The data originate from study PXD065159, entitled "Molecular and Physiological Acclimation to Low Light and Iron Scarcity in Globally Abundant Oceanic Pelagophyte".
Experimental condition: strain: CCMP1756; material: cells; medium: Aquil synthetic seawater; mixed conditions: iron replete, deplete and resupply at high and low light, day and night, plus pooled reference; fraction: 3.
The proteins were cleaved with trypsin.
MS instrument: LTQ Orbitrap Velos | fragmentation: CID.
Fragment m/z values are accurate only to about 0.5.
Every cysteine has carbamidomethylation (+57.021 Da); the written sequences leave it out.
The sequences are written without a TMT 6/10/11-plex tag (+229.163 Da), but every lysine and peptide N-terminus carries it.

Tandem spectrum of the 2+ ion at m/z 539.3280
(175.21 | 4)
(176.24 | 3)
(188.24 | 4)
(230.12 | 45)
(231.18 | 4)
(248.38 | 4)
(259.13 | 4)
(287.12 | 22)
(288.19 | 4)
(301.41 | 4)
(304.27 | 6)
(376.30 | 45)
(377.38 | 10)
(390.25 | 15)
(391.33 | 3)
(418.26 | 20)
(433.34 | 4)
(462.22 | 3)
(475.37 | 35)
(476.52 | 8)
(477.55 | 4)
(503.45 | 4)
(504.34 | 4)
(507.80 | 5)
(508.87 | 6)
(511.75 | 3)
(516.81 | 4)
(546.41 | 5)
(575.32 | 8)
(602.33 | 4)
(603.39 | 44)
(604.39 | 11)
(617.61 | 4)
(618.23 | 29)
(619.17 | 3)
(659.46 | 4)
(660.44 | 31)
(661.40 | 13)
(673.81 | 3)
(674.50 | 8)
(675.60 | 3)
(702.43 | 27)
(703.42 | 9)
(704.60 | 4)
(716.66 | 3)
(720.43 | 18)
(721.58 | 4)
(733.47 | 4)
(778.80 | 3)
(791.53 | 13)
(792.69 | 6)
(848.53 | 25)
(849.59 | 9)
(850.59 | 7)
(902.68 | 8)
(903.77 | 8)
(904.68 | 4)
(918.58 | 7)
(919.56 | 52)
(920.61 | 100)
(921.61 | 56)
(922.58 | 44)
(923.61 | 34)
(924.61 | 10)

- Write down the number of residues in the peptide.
  7 residues in total.

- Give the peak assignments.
  376.30	y1 +K
475.37	y2 +V
546.41	y3 +A
603.39	y4 +G
660.44	y5 +G
791.53	y6 +M
287.12	b1 +G
418.26	b2 +M
702.43	b6
259.13	a1
390.25	a2
504.34	a4
575.32	a5
377.38	y1 isotope
476.52	y2 isotope
604.39	y4 isotope
661.40	y5 isotope
703.42	b6 isotope
792.69	y6 isotope

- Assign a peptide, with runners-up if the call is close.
  GMGGAVK
Match probability: 0.98

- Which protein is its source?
  Cysteine synthase (PCAL00307_LOCUS2905, A0A7S3ZMB8), residues 153 to 159.

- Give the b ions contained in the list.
  b1, b2 and b6.

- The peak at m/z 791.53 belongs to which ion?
  Ion y6 is the peak at m/z 791.53: the last 6 residues (MGGAVK), charge 1+.

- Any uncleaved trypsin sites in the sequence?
  Missed sites: 0.